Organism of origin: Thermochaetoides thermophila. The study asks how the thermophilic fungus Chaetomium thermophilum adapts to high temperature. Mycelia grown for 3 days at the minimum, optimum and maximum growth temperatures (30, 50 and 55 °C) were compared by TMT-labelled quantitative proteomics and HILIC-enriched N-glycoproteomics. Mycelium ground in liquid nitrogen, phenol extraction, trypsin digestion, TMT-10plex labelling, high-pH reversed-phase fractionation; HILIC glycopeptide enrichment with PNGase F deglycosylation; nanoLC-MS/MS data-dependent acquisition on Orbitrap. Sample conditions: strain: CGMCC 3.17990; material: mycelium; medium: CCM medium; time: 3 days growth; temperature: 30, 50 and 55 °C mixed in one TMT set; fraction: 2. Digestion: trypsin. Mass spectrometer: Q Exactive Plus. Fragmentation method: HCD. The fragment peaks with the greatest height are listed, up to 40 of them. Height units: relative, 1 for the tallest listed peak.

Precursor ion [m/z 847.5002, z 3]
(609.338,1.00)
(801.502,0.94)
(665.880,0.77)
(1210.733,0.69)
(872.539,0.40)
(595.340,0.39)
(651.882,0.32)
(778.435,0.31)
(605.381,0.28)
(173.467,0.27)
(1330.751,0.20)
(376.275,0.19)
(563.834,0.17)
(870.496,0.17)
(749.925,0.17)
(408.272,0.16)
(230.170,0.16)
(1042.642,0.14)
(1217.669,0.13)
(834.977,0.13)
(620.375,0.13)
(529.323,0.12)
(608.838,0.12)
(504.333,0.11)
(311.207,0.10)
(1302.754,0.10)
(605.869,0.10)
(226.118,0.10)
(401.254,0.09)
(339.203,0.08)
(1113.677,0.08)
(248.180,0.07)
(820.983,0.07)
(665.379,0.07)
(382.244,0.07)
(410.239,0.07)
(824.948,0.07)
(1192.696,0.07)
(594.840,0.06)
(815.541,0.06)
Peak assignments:
y1: 376.275
y2: 504.333
y3: 605.381
y5: 801.502
y5²⁺: 401.254
y6: 872.539
y8: 1042.642
y9: 1113.677
y10: 1210.733
y10²⁺: 605.869
b3: 815.541
b3²⁺: 408.272
b5²⁺: 529.323
b6: 1217.669
b6²⁺: 609.338
b7: 1330.751
b7²⁺: 665.880
b9²⁺: 749.925
b10²⁺: 778.435
b11²⁺: 834.977
b12²⁺: 870.496
a7: 1302.754
int(PAG): 226.118
int(IPAG): 339.203
int(PAGIA): 410.239
intact tag: 230.170
Leading candidate: (+229.16)-LK(+229.16)DNQC(+57.02)IPAGIAPVTQK(+229.16) - secure
Modified residues: a TMT 6/10/11-plex tag on the N-terminus, a TMT 6/10/11-plex tag on K2, carbamidomethylation on C6 and a TMT 6/10/11-plex tag on K17
Monoisotopic mass: 2539.4765 Da
Precursor error: +0.9 ppm
Bond coverage: 12 of 16
Organism: Chaetomium thermophilum
Neutral mass: 2539.479 Da